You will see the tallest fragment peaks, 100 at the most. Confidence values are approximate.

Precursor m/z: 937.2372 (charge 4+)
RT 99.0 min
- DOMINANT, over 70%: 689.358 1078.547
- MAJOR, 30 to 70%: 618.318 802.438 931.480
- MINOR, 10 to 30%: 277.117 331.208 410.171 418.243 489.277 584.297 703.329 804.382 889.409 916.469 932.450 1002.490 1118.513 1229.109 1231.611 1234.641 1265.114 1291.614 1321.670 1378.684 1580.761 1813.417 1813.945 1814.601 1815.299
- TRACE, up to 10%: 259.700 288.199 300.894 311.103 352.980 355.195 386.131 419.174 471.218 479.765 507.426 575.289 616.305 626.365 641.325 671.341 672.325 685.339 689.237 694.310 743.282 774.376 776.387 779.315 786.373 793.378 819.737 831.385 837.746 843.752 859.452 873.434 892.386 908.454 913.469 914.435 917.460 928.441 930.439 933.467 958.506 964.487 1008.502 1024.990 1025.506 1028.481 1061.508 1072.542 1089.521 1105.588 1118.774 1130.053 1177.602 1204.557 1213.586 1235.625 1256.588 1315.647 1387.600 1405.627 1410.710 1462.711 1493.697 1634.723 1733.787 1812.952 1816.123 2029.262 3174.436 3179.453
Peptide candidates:
1) TAELSPFIVFIAPTDQGTQTEALQQLQKDSEAIR | 60%
2) something else | 40%
What each peak is: y(22)²⁺ = 1229.11; y(33)-H2O²⁺ = 1813.95; y(22)³⁺ = 819.74; b(10) = 1105.59; b(9) = 958.51; y(19)²⁺ = 1072.54; y(18)²⁺ = 1008.50; y(6)-H2O = 672.33; y(2) = 288.20; b(8) = 859.45; y(20)²⁺ = 1130.05
Likely co-fragmented peptide: SAAPGSLGYQWLSDGSGVFEIAEASGVR (3+), giving y(3) = 331.21; b(6) = 471.22; b(7) = 584.30; y(6) = 618.32; y(8) = 802.44; b(9) = 804.38; y(9) = 931.48; y(10) = 1078.55; b(11) = 1118.51; y(11) = 1177.60; y(13) = 1321.67; y(14) = 1378.68; b(17) = 1634.72; b(18) = 1733.79

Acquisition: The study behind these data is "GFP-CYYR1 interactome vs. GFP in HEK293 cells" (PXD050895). Organism of origin: Homo sapiens. Conditions of this sample: strain: HEK293; material: cell lysate; extract: GFP-Trap affinity pull-down. Digestion of the proteins employed trypsin. The measurements used Q Exactive HF-X as the mass spectrometer and HCD for fragmentation.